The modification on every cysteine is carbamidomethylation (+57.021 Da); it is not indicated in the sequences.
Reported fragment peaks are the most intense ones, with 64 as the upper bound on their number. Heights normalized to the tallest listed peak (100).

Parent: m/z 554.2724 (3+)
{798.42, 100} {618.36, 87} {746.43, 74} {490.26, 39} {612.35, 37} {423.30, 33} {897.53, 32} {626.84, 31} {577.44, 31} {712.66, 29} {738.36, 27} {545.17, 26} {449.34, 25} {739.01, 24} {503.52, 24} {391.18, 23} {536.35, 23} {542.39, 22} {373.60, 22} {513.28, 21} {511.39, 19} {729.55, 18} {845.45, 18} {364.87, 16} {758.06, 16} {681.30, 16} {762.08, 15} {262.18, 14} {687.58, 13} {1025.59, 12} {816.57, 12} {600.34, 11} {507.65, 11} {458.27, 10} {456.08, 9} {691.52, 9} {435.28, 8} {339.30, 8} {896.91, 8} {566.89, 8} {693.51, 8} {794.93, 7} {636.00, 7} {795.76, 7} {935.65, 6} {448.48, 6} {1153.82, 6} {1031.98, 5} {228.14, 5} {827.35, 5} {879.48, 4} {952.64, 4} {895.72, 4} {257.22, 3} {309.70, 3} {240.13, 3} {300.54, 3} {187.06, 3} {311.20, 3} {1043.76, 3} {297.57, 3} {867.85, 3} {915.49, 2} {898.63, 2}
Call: EGDKVTGEVQQVEDK (prob. 99%)
Mods: none
Molecular formula: C68H113N19O29
Theoretical neutral mass: 1659.7952 Da
Precursor error: +0.1 ppm
Share of listed intensity explained: 62%
Protein match: Small ribosomal subunit protein bS1 (rpsA, Q99U14)
Assigned peaks: [(187.06, "b2"), (262.18, "y2"), (309.70, "y5 2+"), (373.60, "y6 2+"), (391.18, "y3"), (423.30, "y7 2+"), (449.34, "b9-H2O 2+"), (458.27, "b9 2+"), (490.26, "y4"), (511.39, "y14 3+ or b5-H2O"), (513.28, "b10-H2O 2+"), (566.89, "y10 2+"), (577.44, "b11-H2O 2+"), (600.34, "y5-H2O"), (612.35, "b6-H2O"), (618.36, "y5"), (626.84, "b12-H2O 2+"), (636.00, "b12 2+"), (691.52, "b13-H2O 2+"), (738.36, "y13 2+"), (746.43, "y6"), (758.06, "b14 2+"), (798.42, "b8-H2O"), (845.45, "y7"), (915.49, "b9")]

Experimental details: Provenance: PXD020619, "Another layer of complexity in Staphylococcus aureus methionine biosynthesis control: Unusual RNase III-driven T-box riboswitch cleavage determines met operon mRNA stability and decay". The sample originates from Staphylococcus aureus subsp. aureus str. Newman. Sample conditions: strain: Newman; material: cells; medium: chemically defined medium without methionine; treatment: methionine addition after methionine deprivation; dose: 10 mM methionine. The digesting enzyme was trypsin. Fragment m/z values are accurate only to about 0.5.